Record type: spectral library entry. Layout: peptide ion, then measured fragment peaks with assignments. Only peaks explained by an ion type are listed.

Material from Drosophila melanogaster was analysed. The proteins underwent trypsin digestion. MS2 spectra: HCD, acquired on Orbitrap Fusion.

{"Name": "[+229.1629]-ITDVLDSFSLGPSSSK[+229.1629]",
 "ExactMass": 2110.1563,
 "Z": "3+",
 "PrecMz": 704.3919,
 "x": [120.081, 658.395, 559.327, 230.170, 886.507, 791.443, 376.275, 550.337, 637.371, 771.478, 734.429, 367.715, 463.307, 973.543, 1189.625],
 "rel_int": [100, 99, 76, 74, 71, 51, 44, 42, 39, 36, 35, 32, 28, 27, 26],
 "ann": ["immonium F", "b4", "b3", "tag ion", "b6", "y6", "y1", "y3", "y4", "b5", "y5", "y5++", "y2", "b7", "b9-H2O"]}
Chance of being right: 99%

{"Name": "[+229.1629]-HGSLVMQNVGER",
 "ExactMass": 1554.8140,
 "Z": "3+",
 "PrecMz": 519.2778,
 "x": [230.170, 511.282, 624.366, 175.119, 110.071, 702.352, 833.392, 723.434, 574.294, 256.145, 361.182, 483.286, 596.368, 493.271, 312.686, 247.139, 685.328, 460.251, 112.087, 344.156, 184.118, 424.250],
 "rel_int": [100, 81, 57, 31, 29, 29, 28, 25, 24, 20, 18, 17, 16, 16, 16, 13, 12, 10, 8, 8, 8, 7],
 "ann": ["tag ion", "b3", "b4", "y1", "immonium H", "y6", "y7", "b5", "y5", "b3++", "y3", "a3", "a4", "b3-H2O", "b4++", "b3-H2O++", "y6-NH3", "y4", "immonium R-NH3", "y3-NH3", "b1++", "b2"]}
Chance of being right: 99%

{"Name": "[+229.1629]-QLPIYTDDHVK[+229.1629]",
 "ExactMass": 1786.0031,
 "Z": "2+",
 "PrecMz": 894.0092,
 "x": [358.228, 230.169, 612.403, 471.313, 376.276, 110.071, 330.233, 443.318, 475.344, 1316.705, 1175.610, 727.428, 183.149, 1106.567, 1429.784, 1060.586, 211.144, 553.785],
 "rel_int": [100, 49, 44, 36, 31, 28, 24, 21, 18, 15, 13, 13, 12, 12, 11, 11, 10, 8],
 "ann": ["b1", "tag ion", "y3", "b2", "y1", "immonium H", "a1", "a2", "y2", "y9", "b8", "y4", "internal-LP-CO", "y7", "y10", "b7", "internal-LP", "y7++"]}
Chance of being right: 99%